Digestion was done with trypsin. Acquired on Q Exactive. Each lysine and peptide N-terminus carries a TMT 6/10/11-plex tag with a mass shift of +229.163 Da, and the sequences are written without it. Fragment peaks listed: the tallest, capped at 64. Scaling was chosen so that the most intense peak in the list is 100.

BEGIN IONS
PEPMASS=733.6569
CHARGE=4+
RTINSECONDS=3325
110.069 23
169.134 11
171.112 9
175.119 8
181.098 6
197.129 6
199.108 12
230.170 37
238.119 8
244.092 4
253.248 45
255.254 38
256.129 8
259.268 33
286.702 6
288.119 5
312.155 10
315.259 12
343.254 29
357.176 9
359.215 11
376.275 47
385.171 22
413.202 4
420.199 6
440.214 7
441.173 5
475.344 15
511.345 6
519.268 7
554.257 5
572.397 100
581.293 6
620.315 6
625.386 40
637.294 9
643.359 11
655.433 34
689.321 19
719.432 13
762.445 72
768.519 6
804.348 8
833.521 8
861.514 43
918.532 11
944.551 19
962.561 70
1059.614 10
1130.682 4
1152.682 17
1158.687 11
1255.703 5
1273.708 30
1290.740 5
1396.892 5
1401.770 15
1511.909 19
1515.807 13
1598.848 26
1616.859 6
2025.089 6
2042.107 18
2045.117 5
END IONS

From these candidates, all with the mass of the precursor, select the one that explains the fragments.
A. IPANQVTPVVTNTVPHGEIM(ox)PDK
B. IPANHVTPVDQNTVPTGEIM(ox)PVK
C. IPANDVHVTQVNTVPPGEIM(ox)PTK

Answer: B
The counts of b and y ions that match are 4 for A, 17 for B and 4 for C.

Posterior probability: 99%
Annotation: 572.397 = y3, 762.445 = b5, 962.561 = b7, 376.275 = y1, 861.514 = b6, 625.386 = b4, 230.170 = cleaved tag, 655.433 = y4-CH4SO, 1273.708 = b10, 343.254 = b1, 1598.848 = b13-H2O, 110.069 = Imm-H, 385.171 = internal-PTGE, 944.551 = b7-H2O, 1152.682 = y9-CH4SO, 1401.770 = b11, 475.344 = y2, 719.432 = y4, 1515.807 = b12, 315.259 = a1, 199.108 = internal-TP, 1158.687 = b9, 169.134 = internal-PV-CO, 1059.614 = b8, 312.155 = internal-PVD, 171.112 = internal-TP-CO, 833.521 = a6, 238.119 = internal-PTG-H2O, 256.129 = internal-PTG, 519.268 = internal-PANHV, 440.214 = internal-PVDQ, 181.098 = internal-TP-H2O, 511.345 = b3, 197.129 = internal-PV, 620.315 = internal-PANHVT, 1616.859 = b13, 768.519 = y5-CH4SO, 286.702 = y3²⁺, 420.199 = internal-PANH, 288.119 = internal-TGE, 554.257 = internal-PVDQN, 1255.703 = b10-H2O, 413.202 = internal-TPVD, 244.092 = internal-DQ, 1130.682 = a9